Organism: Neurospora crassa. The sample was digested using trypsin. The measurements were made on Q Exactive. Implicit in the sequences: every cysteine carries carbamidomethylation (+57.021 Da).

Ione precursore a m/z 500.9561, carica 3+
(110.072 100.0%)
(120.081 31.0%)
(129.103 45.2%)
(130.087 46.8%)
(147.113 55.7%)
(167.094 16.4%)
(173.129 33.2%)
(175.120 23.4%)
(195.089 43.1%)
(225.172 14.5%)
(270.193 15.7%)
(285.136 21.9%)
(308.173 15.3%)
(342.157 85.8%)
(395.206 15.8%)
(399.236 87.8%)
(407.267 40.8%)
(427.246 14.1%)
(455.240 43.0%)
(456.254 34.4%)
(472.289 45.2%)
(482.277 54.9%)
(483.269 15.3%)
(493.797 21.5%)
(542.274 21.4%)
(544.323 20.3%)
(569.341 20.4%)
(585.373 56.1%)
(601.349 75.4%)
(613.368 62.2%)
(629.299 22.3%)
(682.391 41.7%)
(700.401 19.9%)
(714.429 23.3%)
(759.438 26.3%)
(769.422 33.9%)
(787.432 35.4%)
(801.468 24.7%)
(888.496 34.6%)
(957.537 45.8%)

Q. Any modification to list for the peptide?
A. No, none.

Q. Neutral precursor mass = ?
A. 1499.846 Da = 3 × (m/z − 1.00728).

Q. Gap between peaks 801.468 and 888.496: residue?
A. The gap equals 87.028 and corresponds to serine (S), which has a residue mass of 87.032.

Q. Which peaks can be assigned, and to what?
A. [(147.11, "y1 +K"), (407.27, "y3 +FL"), (544.32, "y4 +H"), (601.35, "y5 +G"), (714.43, "y6 +L"), (801.47, "y7 +S"), (888.50, "y8 +S"), (270.19, "b2 +RL"), (399.24, "b3 +E"), (613.37, "b5 +TL"), (700.40, "b6 +S"), (787.43, "b7 +S"), (957.54, "b9 +LG"), (129.10, "y1-18"), (130.09, "y1-17"), (482.28, "b4-18"), (682.39, "b6-18"), (769.42, "b7-18"), (585.37, "a5"), (759.44, "a7"), (167.09, "GH-28 internal"), (195.09, "GH internal"), (285.14, "HF internal"), (308.17, "LGH internal"), (342.16, "GHF internal"), (395.21, "SLGH internal"), (455.24, "LGHF internal"), (110.07, "imm. H"), (120.08, "imm. F")]

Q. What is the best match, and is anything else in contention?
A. RLETLSSLGHFLK 99%

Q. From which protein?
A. Histidine phosphotransferase-1 (hpt-1, V5IQ72), residues 74 to 86.

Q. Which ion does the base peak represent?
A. m/z: 110.072 | Ion: imm. H | Description: the immonium ion of histidine